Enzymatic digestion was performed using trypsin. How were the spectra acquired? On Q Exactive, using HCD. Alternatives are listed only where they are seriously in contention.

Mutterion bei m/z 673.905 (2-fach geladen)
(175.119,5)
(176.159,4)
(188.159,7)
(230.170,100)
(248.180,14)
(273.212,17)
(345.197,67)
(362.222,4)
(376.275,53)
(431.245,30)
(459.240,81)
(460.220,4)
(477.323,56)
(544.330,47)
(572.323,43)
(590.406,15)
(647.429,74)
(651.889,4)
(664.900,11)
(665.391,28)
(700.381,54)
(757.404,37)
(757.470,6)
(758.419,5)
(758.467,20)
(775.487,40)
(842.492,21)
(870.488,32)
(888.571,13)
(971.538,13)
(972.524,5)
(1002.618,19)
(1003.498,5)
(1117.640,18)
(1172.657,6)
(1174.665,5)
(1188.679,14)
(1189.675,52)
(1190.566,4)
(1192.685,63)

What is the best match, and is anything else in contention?
[TMT6plex]-DNIQGITK[TMT6plex]
Match confidence: near certain, 99%

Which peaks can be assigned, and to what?
376.275: y1
477.323: y2
590.406: y3
647.429: y4
775.487: y5
888.571: y6
1002.618: y7
345.197: b1
459.240: b2
572.323: b3
700.381: b4
757.404: b5
870.488: b6
971.538: b7
757.470: y5-H2O
758.467: y5-NH3
431.245: a2
544.330: a3
842.492: a6
664.900: p-H2O(2+)
665.391: p-NH3(2+)
230.170: intact tag

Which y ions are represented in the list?
y1, y2, y3, y4, y5, y6 and y7.

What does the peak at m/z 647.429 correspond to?
The peak at m/z 647.429 belongs to y4, i.e. the last 4 residues (GITK), charge 1+.